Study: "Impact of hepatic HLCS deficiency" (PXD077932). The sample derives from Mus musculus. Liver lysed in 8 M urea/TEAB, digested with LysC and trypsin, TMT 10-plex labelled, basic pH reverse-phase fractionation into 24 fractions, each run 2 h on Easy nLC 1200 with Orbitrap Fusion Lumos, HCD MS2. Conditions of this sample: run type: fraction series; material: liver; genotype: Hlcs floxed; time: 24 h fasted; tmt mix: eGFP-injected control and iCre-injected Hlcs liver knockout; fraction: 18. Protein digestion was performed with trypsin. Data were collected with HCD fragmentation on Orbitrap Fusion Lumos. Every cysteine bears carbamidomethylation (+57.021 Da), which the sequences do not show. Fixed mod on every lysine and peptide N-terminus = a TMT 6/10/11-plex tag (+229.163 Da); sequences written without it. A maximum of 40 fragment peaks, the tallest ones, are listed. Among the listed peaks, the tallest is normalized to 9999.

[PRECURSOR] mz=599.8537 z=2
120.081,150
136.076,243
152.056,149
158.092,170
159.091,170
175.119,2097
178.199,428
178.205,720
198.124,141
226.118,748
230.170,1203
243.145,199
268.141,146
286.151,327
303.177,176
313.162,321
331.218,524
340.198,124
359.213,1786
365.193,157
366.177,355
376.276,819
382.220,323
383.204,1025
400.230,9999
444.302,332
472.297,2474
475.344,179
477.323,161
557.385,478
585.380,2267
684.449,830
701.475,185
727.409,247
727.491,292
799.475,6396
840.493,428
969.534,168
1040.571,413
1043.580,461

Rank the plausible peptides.
1) ELIVDPQR (confidence 99%)

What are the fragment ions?
y1 at 175.119; y2 at 303.177; y3 at 400.230; y6 at 727.409; y7 at 840.493; b1 at 359.213; b2 at 472.297; b3 at 585.380; b4 at 684.449; b5 at 799.475; y1-NH3 at 158.092; y2-NH3 at 286.151; y3-H2O at 382.220; y3-NH3 at 383.204; a1 at 331.218; a2 at 444.302; a3 at 557.385; internal PQ-CO at 198.124; internal PQ at 226.118; intact tag at 230.170

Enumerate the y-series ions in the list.
y1, y2, y3, y6 and y7.

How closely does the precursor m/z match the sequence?
We calculate m/z 599.8533, so the error is +0.7 ppm.

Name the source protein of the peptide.
Hypoxia up-regulated protein 1 (Hyou1, Q9JKR6), residues 124 to 131.

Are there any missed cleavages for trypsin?
None present.